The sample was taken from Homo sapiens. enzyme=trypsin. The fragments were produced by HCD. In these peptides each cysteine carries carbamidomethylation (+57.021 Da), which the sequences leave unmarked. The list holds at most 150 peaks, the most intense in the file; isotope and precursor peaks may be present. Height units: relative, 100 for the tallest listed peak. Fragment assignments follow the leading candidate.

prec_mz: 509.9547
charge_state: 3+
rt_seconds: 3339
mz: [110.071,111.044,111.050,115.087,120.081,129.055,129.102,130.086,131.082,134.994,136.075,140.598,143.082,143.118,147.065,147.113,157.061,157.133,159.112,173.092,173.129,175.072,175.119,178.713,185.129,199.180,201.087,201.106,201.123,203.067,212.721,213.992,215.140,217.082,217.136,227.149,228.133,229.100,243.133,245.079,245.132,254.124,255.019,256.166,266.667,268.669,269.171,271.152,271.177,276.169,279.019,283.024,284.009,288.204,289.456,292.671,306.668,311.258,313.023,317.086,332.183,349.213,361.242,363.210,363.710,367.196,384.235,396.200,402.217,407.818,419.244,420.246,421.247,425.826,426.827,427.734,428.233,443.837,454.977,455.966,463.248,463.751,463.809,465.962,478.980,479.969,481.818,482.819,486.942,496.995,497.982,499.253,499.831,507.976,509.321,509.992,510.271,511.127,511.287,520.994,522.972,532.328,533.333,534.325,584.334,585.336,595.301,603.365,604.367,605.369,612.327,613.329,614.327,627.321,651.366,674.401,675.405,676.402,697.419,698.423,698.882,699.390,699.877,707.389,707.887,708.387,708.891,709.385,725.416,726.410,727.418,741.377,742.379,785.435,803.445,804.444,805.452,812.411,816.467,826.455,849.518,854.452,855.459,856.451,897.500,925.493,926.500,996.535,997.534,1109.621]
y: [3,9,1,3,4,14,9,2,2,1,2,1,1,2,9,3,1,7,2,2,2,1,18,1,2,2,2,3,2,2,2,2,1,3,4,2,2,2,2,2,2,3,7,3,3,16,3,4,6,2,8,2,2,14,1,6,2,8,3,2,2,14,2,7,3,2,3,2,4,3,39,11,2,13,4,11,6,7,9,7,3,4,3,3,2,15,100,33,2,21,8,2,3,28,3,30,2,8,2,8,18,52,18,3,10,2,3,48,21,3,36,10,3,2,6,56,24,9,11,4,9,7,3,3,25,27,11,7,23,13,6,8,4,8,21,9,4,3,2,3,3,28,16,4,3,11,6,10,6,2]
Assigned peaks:
m/z 175.119: y1 +R
m/z 288.204: y2 +L
m/z 419.244: y3 +M
m/z 532.328: y4 +L
m/z 266.667: y4 2+
m/z 603.365: y5 +A
m/z 674.401: y6 +A
m/z 803.445: y7 +Q[Deamidated]
m/z 707.887: y12 2+
m/z 228.133: b2 +IN
m/z 384.235: b3 +R
m/z 612.327: b5 +PM
m/z 306.668: b5 2+
m/z 725.416: b6 +L
m/z 363.210: b6 2+
m/z 854.452: b7 +Q[Deamidated]
m/z 427.734: b7 2+
m/z 925.493: b8 +A
m/z 463.248: b8 2+
m/z 996.535: b9 +A
m/z 1109.621: b10 +L
m/z 271.177: y2-NH3
m/z 402.217: y3-NH3
m/z 595.301: b5-NH3
m/z 708.387: b6-NH3
m/z 584.334: a5
m/z 697.419: a6
m/z 826.455: a7
m/z 897.500: a8
m/z 115.087: internal-AA-CO
m/z 143.082: internal-AA
m/z 157.133: internal-AL-CO
m/z 173.092: internal-Q[Deamidated]A-CO
m/z 185.129: internal-AL
m/z 201.087: internal-Q[Deamidated]A
m/z 201.106: internal-PM-CO
m/z 215.140: internal-LQ[Deamidated]-CO
m/z 217.136: internal-ML-CO
m/z 229.100: internal-PM
m/z 243.133: internal-LQ[Deamidated]
m/z 245.132: internal-ML
m/z 256.166: internal-AAL
m/z 271.152: internal-NR
m/z 363.710: b6 2+ isotope
m/z 420.246: y3 isotope
m/z 421.247: y3 2nd isotope
m/z 428.233: b7 2+ isotope
m/z 463.751: b8 2+ isotope
m/z 533.333: y4 isotope
m/z 585.336: a5 isotope
m/z 604.367: y5 isotope
m/z 605.369: y5 2nd isotope
m/z 613.329: b5 isotope
m/z 675.405: y6 isotope
m/z 676.402: y6 2nd isotope
m/z 698.423: a6 isotope
m/z 709.385: b6-NH3 isotope
m/z 804.444: y7 isotope
m/z 805.452: y7 2nd isotope
m/z 855.459: b7 isotope
m/z 926.500: b8 isotope
m/z 997.534: b9 isotope
Peptide: INRPMLQ[Deamidated]AALMLR
Match confidence: 0.99
Next best: -
Modified residues: deamidation on Q7; Elemental formula: C66H118N20O17S2; Calculated monoisotopic mass: 1526.8425 Da; Backbone bonds with an ion: 11 of 12; Measured neutral mass: 1526.842 Da; Order taken from the database: P4-M5